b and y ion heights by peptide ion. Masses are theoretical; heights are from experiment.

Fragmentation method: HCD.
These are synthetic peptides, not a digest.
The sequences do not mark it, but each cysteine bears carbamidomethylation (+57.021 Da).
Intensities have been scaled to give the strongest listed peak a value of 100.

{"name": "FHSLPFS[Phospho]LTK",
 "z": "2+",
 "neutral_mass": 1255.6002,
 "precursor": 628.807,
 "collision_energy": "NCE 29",
 "peak_mz": [147.113,248.160,285.135,361.245,372.167,485.251,528.243,555.273,772.364,885.448,972.480],
 "i": [11,12,100,5,19,9,14,13,16,6,29],
 "label": ["y1","y2","b2","y3","b3","b4","y4","y9++","y6","y7","y8"]}

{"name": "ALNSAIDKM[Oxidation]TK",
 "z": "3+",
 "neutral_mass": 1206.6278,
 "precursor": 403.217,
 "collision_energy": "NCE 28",
 "peak_mz": [147.113,185.128,248.160,319.663,376.205,386.203,395.196,411.723,455.239,512.261,523.291,568.803,638.318,751.402,822.439,909.471,1023.514],
 "i": [6,22,5,2,10,4,10,19,47,100,20,25,42,37,26,15,1],
 "label": ["y1","b2","y2","y5++","y6++","b4","y3","y7++","y8++","y9++","y4","y10++","y5","y6","y7","y8","y9"]}

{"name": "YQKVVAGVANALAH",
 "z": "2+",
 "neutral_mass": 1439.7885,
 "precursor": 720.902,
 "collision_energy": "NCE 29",
 "peak_mz": [156.077,227.114,292.129,340.198,411.235,420.224,515.788,519.293,525.278,551.306,575.341,596.315,618.361,639.370,689.398,695.383,746.420,752.405,823.442,845.488,916.525,922.510,1021.579,1101.605,1149.674,1214.689,1285.726],
 "i": [77,42,100,15,10,25,4,78,11,6,48,23,24,3,14,6,3,38,47,5,2,55,30,3,19,3,7],
 "label": ["y1","y2","b2","y3","y4","b3","b10++","b4","y5","b11++","y12++","y6","b5","y13++","b6","y7","b7","y8","y9","b8","b9","y10","y11","b11","y12","b12","b13"]}

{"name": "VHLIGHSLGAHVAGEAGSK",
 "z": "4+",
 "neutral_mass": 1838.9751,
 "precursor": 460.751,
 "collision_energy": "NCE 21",
 "peak_mz": [147.113,237.135,329.195,350.219,359.690,362.203,372.711,374.877,407.900,428.220,429.253,431.579,440.893,450.586,457.764,459.901,491.246,492.249,493.283,493.600,497.595,517.279,520.324,535.290,536.286,548.267,548.791,561.812,565.297,580.976,592.307,611.346,619.305,689.347,718.373,745.889,803.926,985.558],
 "i": [4,36,16,6,8,5,7,20,21,3,2,16,3,2,2,10,1,9,8,5,13,2,3,100,8,19,12,42,2,15,30,1,42,8,6,1,1,3],
 "label": ["y1","b2","b6++","b3","y8++","y4","b7++","b11+++","b12+++","y9++","b8++","b13+++","y14+++","b14+++","b9++","y15+++","y5","y11++","b10++","b15+++","y16+++","b16+++","b5","y17+++","b17+++","y6","y12++","b11++","b18+++","y18+++","y13++","b12++","y7","y15++","y8","y16++","b17++","b10"]}

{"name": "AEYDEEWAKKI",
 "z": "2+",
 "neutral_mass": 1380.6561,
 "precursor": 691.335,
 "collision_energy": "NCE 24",
 "peak_mz": [201.087,260.197,364.150,388.292,452.250,459.329,479.177,591.295,608.220,625.788,645.408,655.817,737.262,774.451,903.493,923.342,994.379,1018.520,1122.474,1181.584,1250.569],
 "i": [42,34,8,11,5,15,8,100,10,17,17,19,18,15,24,13,20,28,12,49,5],
 "label": ["b2","y2","b3","y3","y7++","y4","b4","y9++","b5","b10++","y5","y10++","b6","y6","y7","b7","b8","y8","b9","y9","b10"]}

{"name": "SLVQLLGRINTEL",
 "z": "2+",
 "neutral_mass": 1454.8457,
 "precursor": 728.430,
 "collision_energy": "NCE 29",
 "peak_mz": [132.102,201.123,261.145,300.192,362.192,428.250,434.274,476.235,490.816,541.334,547.838,578.838,598.362,628.372,654.419,662.883,711.440,745.420,802.442,867.541,915.526,980.625,1028.610,1094.668,1156.668,1195.716,1255.737,1324.758],
 "i": [5,86,9,38,10,32,8,5,1,34,4,3,9,3,10,2,2,10,100,20,89,27,54,23,45,14,12,5],
 "label": ["y1","b2","y2","b3","y3","b4","b8++","y4","b9++","b5","b10++","y10++","b11++","y11++","b6","b12++","b7","y6","y7","b8","y8","b9","y9","b10","y10","b11","y11","b12"]}

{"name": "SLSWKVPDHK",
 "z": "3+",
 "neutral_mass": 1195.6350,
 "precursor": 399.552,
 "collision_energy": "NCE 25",
 "peak_mz": [147.113,201.123,248.629,284.172,288.155,301.668,362.211,399.199,455.251,474.235,496.251,498.767,555.309,595.320,602.330,701.398,723.415],
 "i": [5,29,7,33,3,1,9,5,10,2,52,100,8,22,2,2,24],
 "label": ["y1","b2","y4++","y2","b3","b5++","y6++","y3","y7++","b4","y4","y8++","y9++","y5","b5","b6","y6"]}

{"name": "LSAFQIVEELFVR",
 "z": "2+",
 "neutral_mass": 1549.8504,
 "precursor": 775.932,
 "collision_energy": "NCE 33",
 "peak_mz": [175.119,201.123,272.160,274.187,419.229,421.256,534.340,547.287,660.372,663.382,792.425,891.493,1004.578,1132.636,1279.704,1350.742,1437.774],
 "i": [16,11,11,5,4,12,14,11,2,20,44,100,83,48,16,7,6],
 "label": ["y1","b2","b3","y2","b4","y3","y4","b5","b6","y5","y6","y7","y8","y9","y10","y11","y12"]}

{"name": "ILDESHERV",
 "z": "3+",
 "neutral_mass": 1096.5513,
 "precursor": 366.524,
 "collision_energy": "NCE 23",
 "peak_mz": [227.175,270.648,274.187,314.164,378.685,403.230,436.199,492.741,540.289,627.321,756.363,871.390],
 "i": [4,3,2,9,9,6,69,100,6,10,5,5],
 "label": ["b2","y4++","y2","y5++","y6++","y3","y7++","y8++","y4","y5","y6","y7"]}

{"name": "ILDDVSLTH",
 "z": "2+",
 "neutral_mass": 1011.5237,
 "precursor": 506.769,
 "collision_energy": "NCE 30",
 "peak_mz": [156.077,227.175,257.124,342.202,370.208,450.227,457.241,556.298,671.336,786.363,899.447],
 "i": [25,26,32,4,9,3,27,14,20,100,57],
 "label": ["y1","b2","y2","b3","y3","y8++","y4","b5","y6","y7","y8"]}

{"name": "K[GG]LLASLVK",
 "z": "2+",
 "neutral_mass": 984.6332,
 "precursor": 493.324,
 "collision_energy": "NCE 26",
 "peak_mz": [147.113,246.181,356.229,359.265,446.297,469.313,517.334,540.350,627.382,630.419,740.466,743.503,839.535],
 "i": [28,13,24,4,11,21,35,6,5,100,17,23,17],
 "label": ["y1","y2","b2","y3","y4","b3","y5","b4","b5","y6","b6","y7","b7"]}

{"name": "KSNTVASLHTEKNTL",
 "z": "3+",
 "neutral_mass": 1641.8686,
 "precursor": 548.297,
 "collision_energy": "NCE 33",
 "peak_mz": [132.102,216.134,233.150,330.177,421.722,431.225,469.756,475.287,478.264,520.280,521.780,530.293,557.299,584.801,601.330,604.330,606.833,648.849,657.357,688.362,705.378,705.870,714.378,756.394,757.894,801.446,842.437,938.505,955.521,1042.553,1113.590,1168.596,1212.658],
 "i": [32,23,91,14,82,18,50,36,23,18,9,27,27,41,27,32,32,77,32,77,96,41,18,23,100,68,50,14,9,18,32,14,9],
 "label": ["y1","b2","y2","b3","y7++","b4","b9++","y4","y8++","b10++","y9++","b5","y10++","b11++","b6","y5","y11++","b12++","y12++","b7","y6","b13++","y13++","b14++","y14++","b8","y7","b9","y8","y9","y10","b11","y11"]}

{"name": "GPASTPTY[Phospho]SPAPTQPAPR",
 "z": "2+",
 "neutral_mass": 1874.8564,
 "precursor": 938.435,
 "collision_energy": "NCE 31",
 "peak_mz": [155.081,175.119,226.119,272.172,313.151,414.198,440.262,568.320,669.368,683.314,731.840,766.421,782.364,837.458,855.328,934.510,942.360,1021.543,1110.450,1264.572,1365.620,1462.673,1563.720,1650.752],
 "i": [13,1,15,8,4,9,35,6,1,1,100,60,15,5,2,63,2,40,4,13,10,97,8,3],
 "label": ["b2","y1","b3","y2","b4","b5","y4","y5","y6","y12++","y13++","y7","y14++","y8","b8","y9","b9","y10","b11","y11","y12","y13","y14","y15"]}

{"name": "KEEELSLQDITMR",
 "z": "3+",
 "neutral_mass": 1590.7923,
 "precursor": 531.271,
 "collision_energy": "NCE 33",
 "peak_mz": [175.119,258.145,306.159,358.677,382.192,387.187,407.207,516.230,520.291,629.314,635.318,716.346,763.377,829.430,876.461,1072.516],
 "i": [46,5,16,5,3,5,70,16,51,19,100,41,46,14,5,5],
 "label": ["y1","b2","y2","b6++","y6++","b3","y3","b4","y4","b5","y5","b6","y6","b7","y7","b9"]}